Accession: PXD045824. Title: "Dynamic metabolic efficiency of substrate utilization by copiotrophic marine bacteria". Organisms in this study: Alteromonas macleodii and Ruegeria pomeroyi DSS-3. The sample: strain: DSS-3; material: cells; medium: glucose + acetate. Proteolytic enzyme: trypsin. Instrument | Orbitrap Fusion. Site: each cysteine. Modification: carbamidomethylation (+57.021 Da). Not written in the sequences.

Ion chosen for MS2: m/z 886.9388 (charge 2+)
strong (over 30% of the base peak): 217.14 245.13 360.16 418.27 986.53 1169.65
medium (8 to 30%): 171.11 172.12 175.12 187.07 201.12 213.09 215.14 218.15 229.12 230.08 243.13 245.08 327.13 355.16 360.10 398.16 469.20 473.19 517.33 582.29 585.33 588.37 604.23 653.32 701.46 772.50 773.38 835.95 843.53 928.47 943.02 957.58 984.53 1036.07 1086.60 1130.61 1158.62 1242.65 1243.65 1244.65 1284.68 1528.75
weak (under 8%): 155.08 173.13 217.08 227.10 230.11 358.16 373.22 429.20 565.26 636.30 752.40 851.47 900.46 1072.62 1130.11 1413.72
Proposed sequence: MLDEDPDNAALAVSLAK [99%]
Modified residues: none
Elemental formula: C75H125N19O28S
Mass error: -1.8 ppm
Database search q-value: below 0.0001
Protein match: Acyl-CoA dehydrogenase, putative (SPO1967, Q5LS03)
Residues: 296-312
Taxon: Ruegeria pomeroyi
Order not fixed by the main ion series: M1-L2, P6-D7, S14-L15, A16-K17
Matched peaks: 218.15 -> y(2); 418.27 -> y(4); 517.33 -> y(5); 588.37 -> y(6); 701.46 -> y(7); 843.53 -> y(9); 957.58 -> y(10); 1169.65 -> y(12); 585.33 -> y(12)^2; 1284.68 -> y(13); 1413.72 -> y(14); 1528.75 -> y(15); 245.13 -> b(2); 360.16 -> b(3); 604.23 -> b(5); 201.12 -> y(2)-NH3; 217.14 -> a(2); 171.11 -> internal AV; 213.09 -> internal DP; 217.08 -> internal DE-CO; 229.12 -> internal LD; 230.08 -> internal DN; 245.08 -> internal DE; 327.13 -> internal PDN; 358.16 -> internal LDE; 360.10 -> internal DED; 398.16 -> internal PDNA; 469.20 -> internal PDNAA; 473.19 -> internal LDED; 582.29 -> internal PDNAAL